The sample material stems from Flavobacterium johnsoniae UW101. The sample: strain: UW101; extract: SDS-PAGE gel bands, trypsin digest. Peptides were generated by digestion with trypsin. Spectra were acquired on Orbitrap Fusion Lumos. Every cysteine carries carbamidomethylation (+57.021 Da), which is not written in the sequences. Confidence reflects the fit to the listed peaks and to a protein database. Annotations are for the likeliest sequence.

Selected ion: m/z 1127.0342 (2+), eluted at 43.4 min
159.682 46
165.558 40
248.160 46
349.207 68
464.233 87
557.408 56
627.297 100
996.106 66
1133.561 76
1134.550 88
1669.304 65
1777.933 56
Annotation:
- 248.160: y2 +TK
- 349.207: y3 +T
- 464.233: y4 +D
- 627.297: y5 +Y
- 1133.561: y9
Interpretation: KTGFFNDFYPFYVYDTTK - fairly confident, 90%
Modified residues: none
Elemental formula: C111H145N21O30
Calculated monoisotopic mass: 2252.0466 Da
Mass error: +3.2 ppm
Share of listed intensity explained: 47%
Cleavages seen: 5 of 17
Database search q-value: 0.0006
From protein: Uncharacterized protein (Fjoh_0601, A5FMD1)
Location: 1706-1723
Taxon: Flavobacterium johnsoniae
Neutral mass: 2252.054 Da